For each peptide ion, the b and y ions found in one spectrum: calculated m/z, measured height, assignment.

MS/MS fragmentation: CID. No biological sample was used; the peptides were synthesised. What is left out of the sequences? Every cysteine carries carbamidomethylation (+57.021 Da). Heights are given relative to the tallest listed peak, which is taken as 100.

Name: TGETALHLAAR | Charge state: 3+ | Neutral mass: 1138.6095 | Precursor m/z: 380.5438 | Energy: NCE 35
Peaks
159.076,15% b2
175.119,1% y1
246.156,1% y2
284.172,12% y5^2
288.119,6% b3
317.193,6% y3
340.714,14% y6^2
355.677,4% b7^2
389.167,2% b4
412.219,1% b8^2
426.756,52% y8^2
430.277,10% y4
460.204,2% b5
491.277,100% y9^2
519.788,92% y10^2
567.336,5% y5
$$$$

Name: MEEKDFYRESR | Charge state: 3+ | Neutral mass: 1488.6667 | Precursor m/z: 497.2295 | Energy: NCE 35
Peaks
261.090,12% b2
262.151,16% y2
355.683,2% y5^2
390.133,3% b3
391.194,2% y3
429.217,49% y6^2
486.730,15% y7^2
518.228,1% b4
550.778,21% y8^2
615.299,100% y9^2
633.255,15% b5
658.285,1% b10^2
679.820,77% y10^2
857.426,1% y6
$$$$

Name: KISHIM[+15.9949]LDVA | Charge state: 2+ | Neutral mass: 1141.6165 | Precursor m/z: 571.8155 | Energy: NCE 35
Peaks
189.123,2% y2
417.234,1% y4
420.244,2% b7^2
466.277,3% b4
477.758,35% b8^2
527.292,100% b9^2
579.361,5% b5
726.397,4% b6
814.413,1% y7
839.481,4% b7
901.445,2% y8
954.508,8% b8
$$$$

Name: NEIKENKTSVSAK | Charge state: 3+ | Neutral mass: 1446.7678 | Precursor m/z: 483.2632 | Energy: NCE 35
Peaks
244.093,9% b2
305.182,2% y3
357.177,4% b3
404.250,3% y4
417.738,3% y8^2
428.730,2% b7^2
491.282,5% y5
546.306,13% y10^2
592.330,7% y6
602.848,100% y11^2
651.338,2% b12^2
667.370,9% y12^2
$$$$

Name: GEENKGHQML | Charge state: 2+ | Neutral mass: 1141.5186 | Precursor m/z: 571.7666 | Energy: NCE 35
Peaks
187.071,9% b2
263.142,15% y2
316.114,4% b3
376.670,3% b7^2
391.201,9% y3
414.213,12% y7^2
430.157,5% b4
440.699,84% b8^2
478.735,22% y8^2
506.219,100% b9^2
528.260,5% y4
543.256,4% y9^2
558.252,4% b5
585.281,12% y5
615.273,3% b6
713.376,7% y6
752.332,47% b7
827.419,13% y7
880.391,32% b8
956.462,9% y8
$$$$

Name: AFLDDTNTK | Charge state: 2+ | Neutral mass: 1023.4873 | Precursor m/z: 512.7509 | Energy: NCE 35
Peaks
219.113,36% b2
248.160,2% y2
332.197,15% b3
362.203,2% y3
403.698,14% y7^2
447.224,5% b4
463.251,5% y4
477.232,9% y8^2
562.251,3% b5
578.278,9% y5
663.298,2% b6
693.305,48% y6
777.341,1% b7
806.389,100% y7
$$$$

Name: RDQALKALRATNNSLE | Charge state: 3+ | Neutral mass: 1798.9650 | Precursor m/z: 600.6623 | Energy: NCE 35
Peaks
261.145,12% y2
272.135,3% b2
292.661,1% b5^2
348.177,1% y3
392.227,4% b7^2
400.194,1% b3
448.769,3% b8^2
462.219,3% y4
471.231,10% b4
526.820,22% b9^2
562.338,9% b10^2
576.262,3% y5
584.315,30% b5
608.836,1% y11^2
612.862,7% b11^2
669.884,16% b12^2
677.310,1% y6
712.410,10% b6
726.905,25% b13^2
748.347,6% y7
764.926,6% y14^2
770.421,71% b14^2
783.447,6% b7
826.963,100% b15^2
896.531,1% b8
904.448,3% y8
1017.532,1% y9
1088.569,3% y10
$$$$

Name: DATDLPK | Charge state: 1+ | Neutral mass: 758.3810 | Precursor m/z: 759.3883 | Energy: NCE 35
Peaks
244.166,100% y2
288.119,7% b3
357.250,64% y3
403.146,62% b4
472.277,17% y4
516.230,69% b5
573.324,19% y5
613.283,12% b6
644.361,94% y6
$$$$

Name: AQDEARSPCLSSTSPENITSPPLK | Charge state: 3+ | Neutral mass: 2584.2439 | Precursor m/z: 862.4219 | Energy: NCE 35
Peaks
357.250,6% y3
378.237,1% y7^2
379.675,1% b7^2
428.201,3% b8^2
444.173,3% b4
454.302,50% y4
499.779,2% y9^2
508.217,6% b9^2
515.210,4% b5
541.334,20% y5
548.306,22% y10^2
564.759,6% b10^2
591.822,9% y11^2
608.275,20% b11^2
642.382,37% y6
651.791,28% b12^2
671.311,16% b6
685.862,7% y13^2
702.315,18% b13^2
729.378,9% y14^2
745.831,50% b14^2
755.466,19% y7
758.343,11% b7
785.920,13% y15^2
794.357,13% b15^2
855.396,1% b8
869.509,5% y8
914.461,7% y17^2
915.900,6% b17^2
957.977,7% y18^2
972.442,41% b18^2
998.552,7% y9
1015.426,10% b9
1022.966,12% b19^2
1036.028,5% y19^2
1066.482,81% b20^2
1071.547,9% y20^2
1095.604,100% y10
1115.008,6% b21^2
1128.510,12% b10
1136.068,9% y21^2
1163.534,4% b22^2
1182.636,30% y11
1193.581,10% y22^2
1215.542,10% b11
1220.076,32% b23^2
1257.611,3% y23^2
1283.684,9% y12
1302.574,5% b12
1370.716,5% y13
1403.622,3% b13
1457.748,6% y14
1490.654,10% b14
$$$$